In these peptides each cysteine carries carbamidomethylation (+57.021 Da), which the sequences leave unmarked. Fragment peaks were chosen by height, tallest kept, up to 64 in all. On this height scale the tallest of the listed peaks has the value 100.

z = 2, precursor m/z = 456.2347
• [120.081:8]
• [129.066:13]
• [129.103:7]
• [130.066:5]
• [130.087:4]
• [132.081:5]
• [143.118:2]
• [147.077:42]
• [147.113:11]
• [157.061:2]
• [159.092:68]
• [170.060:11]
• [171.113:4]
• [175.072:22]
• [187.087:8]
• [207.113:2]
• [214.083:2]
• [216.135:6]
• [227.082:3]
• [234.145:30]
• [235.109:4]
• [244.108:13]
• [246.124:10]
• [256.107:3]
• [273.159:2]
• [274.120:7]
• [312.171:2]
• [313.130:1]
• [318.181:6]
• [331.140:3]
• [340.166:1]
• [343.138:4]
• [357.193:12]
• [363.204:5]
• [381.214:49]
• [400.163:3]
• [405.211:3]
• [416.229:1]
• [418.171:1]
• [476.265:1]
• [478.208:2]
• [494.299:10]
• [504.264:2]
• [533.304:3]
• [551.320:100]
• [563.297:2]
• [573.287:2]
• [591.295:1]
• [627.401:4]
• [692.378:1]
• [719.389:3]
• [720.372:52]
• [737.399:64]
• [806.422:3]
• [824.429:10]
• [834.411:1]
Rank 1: SSWGIFSK 99%
PTMs: none
Chemical formula: C43H62N10O12
Mass error: -0.0 ppm
Bond coverage: 7 of 7
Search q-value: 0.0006
Observed mass: 910.455 Da
Residues the ladder does not order: none
Annotation:
• [120.081:8] Imm-F
• [129.066:13] none
• [129.103:7] y1-H2O
• [130.066:5] none
• [130.087:4] y1-NH3
• [132.081:5] none
• [143.118:2] int. GI-CO
• [147.077:42] a2
• [147.113:11] y1
• [157.061:2] b2-H2O
• [159.092:68] Imm-W
• [170.060:11] none
• [171.113:4] int. GI
• [175.072:22] b2
• [187.087:8] none
• [207.113:2] int. FS-CO
• [214.083:2] none
• [216.135:6] y2-H2O
• [227.082:3] none
• [234.145:30] y2
• [235.109:4] int. FS
• [244.108:13] int. WG
• [246.124:10] int. SW-CO
• [256.107:3] int. SW-H2O
• [273.159:2] none
• [274.120:7] int. SW
• [312.171:2] none
• [313.130:1] int. SWG-H2O
• [318.181:6] int. GIF
• [331.140:3] int. SWG
• [340.166:1] none
• [343.138:4] b3-H2O
• [357.193:12] int. WGI
• [363.204:5] y3-H2O
• [381.214:49] y3
• [400.163:3] b4-H2O
• [405.211:3] int. GIFS
• [416.229:1] none
• [418.171:1] b4
• [476.265:1] none
• [478.208:2] none
• [494.299:10] y4
• [504.264:2] int. WGIF
• [533.304:3] y5-H2O
• [551.320:100] y5
• [563.297:2] none
• [573.287:2] none
• [591.295:1] none
• [627.401:4] none
• [692.378:1] none
• [719.389:3] y6-H2O
• [720.372:52] y6-NH3
• [737.399:64] y6
• [806.422:3] y7-H2O
• [824.429:10] y7
• [834.411:1] none

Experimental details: Organisms in this study: Spodoptera frugiperda and Trichoplusia ni. Sample conditions: strain: High Five; material: cells; extract: tryptic peptides, high pH reversed-phase prefractionated; method: MaxQuant Andromeda peak list, HCD FTMS. Proteolysis was carried out with trypsin. These are deconvoluted peaks, so an ion of higher charge, the precursor included, can appear at its 1+ m/z.